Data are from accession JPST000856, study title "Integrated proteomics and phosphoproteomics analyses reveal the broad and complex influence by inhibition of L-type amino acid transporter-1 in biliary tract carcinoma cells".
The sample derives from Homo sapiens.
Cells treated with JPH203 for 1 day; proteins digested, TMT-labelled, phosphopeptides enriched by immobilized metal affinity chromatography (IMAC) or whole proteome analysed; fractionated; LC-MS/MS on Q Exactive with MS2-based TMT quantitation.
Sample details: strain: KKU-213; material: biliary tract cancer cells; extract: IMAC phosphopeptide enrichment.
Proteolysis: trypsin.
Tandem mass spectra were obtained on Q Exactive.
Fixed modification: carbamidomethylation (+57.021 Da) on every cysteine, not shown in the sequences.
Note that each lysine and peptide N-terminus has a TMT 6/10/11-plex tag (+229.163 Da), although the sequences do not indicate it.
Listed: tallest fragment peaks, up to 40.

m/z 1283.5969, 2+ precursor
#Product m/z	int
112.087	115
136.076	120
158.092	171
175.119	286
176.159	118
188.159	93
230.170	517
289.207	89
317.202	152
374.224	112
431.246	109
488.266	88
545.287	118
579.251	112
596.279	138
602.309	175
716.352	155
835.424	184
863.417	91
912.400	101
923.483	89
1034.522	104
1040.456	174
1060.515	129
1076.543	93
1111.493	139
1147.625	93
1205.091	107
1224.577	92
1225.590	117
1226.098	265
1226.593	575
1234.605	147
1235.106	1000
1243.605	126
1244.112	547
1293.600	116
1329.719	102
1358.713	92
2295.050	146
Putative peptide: SGGGGGGGFGRVS[Phospho]LAGACGVGGYGSR
Reliability: 99%
Alternatives: none found
Modified residues: phosphorylation on S13
Explained intensity: 51%
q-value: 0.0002
Source protein: Keratin, type II cytoskeletal 5 (KRT5, P13647)
Residues: 38-63
Peak identities: [(112.087, "immonium R-NH3"), (136.076, "immonium Y"), (158.092, "y1-NH3"), (175.119, "y1"), (230.170, "intact tag"), (289.207, "a1"), (317.202, "b1"), (374.224, "b2"), (431.246, "b3"), (488.266, "b4"), (545.287, "b5"), (579.251, "y6-NH3"), (596.279, "y6"), (602.309, "b6"), (716.352, "b8"), (835.424, "a9"), (863.417, "b9"), (912.400, "y9"), (1040.456, "y11"), (1076.543, "b11"), (1111.493, "y12"), (1224.577, "y13"), (1225.590, "y13 13C"), (1234.605, "precursor-H3PO4²⁺"), (1293.600, "y14-H3PO4")]